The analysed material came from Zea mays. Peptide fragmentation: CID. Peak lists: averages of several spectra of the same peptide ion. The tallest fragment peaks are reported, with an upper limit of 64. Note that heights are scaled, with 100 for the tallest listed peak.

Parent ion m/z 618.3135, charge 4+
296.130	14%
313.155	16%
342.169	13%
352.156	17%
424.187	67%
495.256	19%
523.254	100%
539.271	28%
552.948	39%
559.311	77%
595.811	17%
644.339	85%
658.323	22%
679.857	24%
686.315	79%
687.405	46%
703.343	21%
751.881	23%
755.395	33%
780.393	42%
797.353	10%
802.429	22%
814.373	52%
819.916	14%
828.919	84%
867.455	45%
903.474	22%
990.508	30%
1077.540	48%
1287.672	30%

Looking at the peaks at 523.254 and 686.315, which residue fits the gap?
Between the peaks lies a gap of 163.061, matching tyrosine (Y), for which the residue mass is 163.063.

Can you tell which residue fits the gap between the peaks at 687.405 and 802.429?
gap=115.024; residue=aspartate (D); residue mass=115.027

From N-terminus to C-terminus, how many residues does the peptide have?
24 residues.

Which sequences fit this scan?
ASHQVYQPGGSAPISSTDKPISSR
Confidence: 99%
Could also be: none

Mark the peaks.
296.130 [b3], 424.187 [b4], 495.256 [a5], 523.254 [b5], 539.271 [y10++], 552.948 [y17+++], 559.311 [y5], 595.811 [y11++], 644.339 [y12++], 658.323 [a6], 679.857 [y13++], 686.315 [b6], 687.405 [y6], 751.881 [y15++], 780.393 [y16++], 797.353 [b7-NH3], 802.429 [y7], 814.373 [b7], 819.916 [y17-H2O++], 828.919 [y17++], 903.474 [y8], 990.508 [y9], 1077.540 [y10], 1287.672 [y12]

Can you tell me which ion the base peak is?
For m/z 523.254, the assignment is b5: the first 5 residues (ASHQV), charge 1+.

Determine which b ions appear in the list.
b3, b4, b5, b6 and b7.

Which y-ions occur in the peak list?
y5, y6, y7, y8, y9, y10, y11, y12, y13, y15, y16 and y17.